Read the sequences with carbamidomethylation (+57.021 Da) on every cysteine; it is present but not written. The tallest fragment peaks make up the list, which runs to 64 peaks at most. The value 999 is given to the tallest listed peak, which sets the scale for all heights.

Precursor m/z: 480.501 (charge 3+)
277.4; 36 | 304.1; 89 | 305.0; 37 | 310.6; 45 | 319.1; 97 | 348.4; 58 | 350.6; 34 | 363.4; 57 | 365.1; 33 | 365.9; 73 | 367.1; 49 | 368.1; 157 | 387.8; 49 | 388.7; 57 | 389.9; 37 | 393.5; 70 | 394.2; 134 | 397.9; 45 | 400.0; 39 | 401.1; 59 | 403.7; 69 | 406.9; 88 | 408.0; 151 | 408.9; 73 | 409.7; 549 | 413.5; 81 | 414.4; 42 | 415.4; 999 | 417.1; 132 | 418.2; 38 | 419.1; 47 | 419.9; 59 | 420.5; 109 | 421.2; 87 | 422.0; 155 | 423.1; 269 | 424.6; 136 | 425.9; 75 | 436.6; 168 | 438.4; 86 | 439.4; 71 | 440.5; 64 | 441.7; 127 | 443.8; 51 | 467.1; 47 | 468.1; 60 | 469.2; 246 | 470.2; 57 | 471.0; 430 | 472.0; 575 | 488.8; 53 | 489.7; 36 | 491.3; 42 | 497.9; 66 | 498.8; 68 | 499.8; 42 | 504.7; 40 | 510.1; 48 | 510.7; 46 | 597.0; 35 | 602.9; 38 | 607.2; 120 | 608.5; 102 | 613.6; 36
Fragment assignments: none made
Peptide call: no peptide assigned
Precursor neutral mass: 1438.481 Da

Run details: Sample species: Mus musculus. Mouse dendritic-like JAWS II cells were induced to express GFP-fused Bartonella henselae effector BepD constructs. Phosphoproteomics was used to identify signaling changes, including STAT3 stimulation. Experimental condition: strain: JAWS II; extract: TiO2 phosphopeptide enrichment. MS/MS acquired on LTQ Orbitrap Elite. Expect fragment mass errors of up to 0.5 m/z.